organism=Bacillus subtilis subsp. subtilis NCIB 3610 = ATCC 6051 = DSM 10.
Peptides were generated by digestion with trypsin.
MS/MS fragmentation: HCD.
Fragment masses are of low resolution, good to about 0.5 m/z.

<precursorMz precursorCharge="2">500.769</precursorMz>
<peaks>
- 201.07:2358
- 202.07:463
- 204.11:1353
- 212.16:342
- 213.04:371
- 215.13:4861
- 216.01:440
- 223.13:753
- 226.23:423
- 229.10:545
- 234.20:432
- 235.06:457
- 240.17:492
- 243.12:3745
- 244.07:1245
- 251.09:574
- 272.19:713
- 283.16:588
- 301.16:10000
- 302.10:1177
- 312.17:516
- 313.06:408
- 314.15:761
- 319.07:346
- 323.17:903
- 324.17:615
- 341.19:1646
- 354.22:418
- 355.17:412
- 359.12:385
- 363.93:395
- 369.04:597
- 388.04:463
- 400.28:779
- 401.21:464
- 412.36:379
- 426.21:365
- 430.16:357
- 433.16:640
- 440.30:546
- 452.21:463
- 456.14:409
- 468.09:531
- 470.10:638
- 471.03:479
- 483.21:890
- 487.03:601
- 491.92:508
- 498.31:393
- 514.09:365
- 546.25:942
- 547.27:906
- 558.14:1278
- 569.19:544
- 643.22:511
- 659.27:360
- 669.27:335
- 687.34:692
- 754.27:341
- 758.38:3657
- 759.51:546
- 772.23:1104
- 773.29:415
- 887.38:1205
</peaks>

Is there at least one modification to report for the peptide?
None.

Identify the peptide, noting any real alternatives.
IEAEASVPGK, probability 99%

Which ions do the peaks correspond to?
204.11 = y2, 301.16 = y3, 400.28 = y4, 558.14 = y6, 687.34 = y7, 758.38 = y8, 887.38 = y9, 243.12 = b2, 314.15 = b3, 283.16 = y3-H2O, 215.13 = a2, 759.51 = y8 13C

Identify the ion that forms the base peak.
The peak at m/z 301.16 is y3: the last 3 residues (PGK), charge 1+.

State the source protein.
Polyketide synthase PksJ (pksJ, P40806), residues 4559 to 4568.